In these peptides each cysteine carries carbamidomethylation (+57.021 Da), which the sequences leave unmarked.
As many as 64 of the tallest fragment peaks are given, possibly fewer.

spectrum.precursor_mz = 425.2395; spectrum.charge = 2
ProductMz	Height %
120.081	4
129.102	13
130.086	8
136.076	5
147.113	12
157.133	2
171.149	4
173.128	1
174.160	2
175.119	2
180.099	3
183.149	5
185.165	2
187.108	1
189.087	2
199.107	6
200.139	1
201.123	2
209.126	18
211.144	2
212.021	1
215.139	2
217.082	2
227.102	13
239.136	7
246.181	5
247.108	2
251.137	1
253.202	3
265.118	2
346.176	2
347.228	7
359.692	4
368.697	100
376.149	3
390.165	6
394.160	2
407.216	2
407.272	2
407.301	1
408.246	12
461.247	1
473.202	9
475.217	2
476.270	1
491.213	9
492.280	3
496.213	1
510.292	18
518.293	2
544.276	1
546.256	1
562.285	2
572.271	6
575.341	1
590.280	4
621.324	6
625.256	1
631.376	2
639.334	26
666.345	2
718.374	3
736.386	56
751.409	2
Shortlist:
#1 LPEYTVK (confidence 0.99)
Mods: none
Precursor mass error: +0.1 ppm
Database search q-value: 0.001
Neutral mass: 848.464 Da
Residues whose order the peaks leave open: none
Annotated peaks:
* 368.697 = y6^2+
* 736.386 = y6
* 639.334 = y5
* 510.292 = y4
* 227.102 = int(PE)
* 129.102 = y1-18
* 147.113 = y1
* 491.213 = int(PEYT)
* 130.086 = y1-17
* 347.228 = y3
* 199.107 = int(PE-28)
* 390.165 = int(PEY)
* 621.324 = y5-18
* 183.149 = a2
* 246.181 = y2
* 136.076 = immonium Y
* 590.280 = int(PEYTV)
* 359.692 = y6-18^2+
* 718.374 = y6-18
* 376.149 = int(EYT-18)
* 492.280 = y4-18
* 211.144 = b2
* 265.118 = int(YT)
* 394.160 = int(EYT)
* 201.123 = int(TV)
* 247.108 = int(YT-18)
* 173.128 = int(TV-28)

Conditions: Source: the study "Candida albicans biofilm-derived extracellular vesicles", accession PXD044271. The sample under study is from Candida albicans. The sample: strain: SC5314; material: biofilm-derived extracellular vesicles; medium: RPMI 1640 with HEPES; time: 48 h biofilm growth. The protein sample was treated with trypsin for digestion. The mass spectrometer used for acquisition was Q Exactive HF.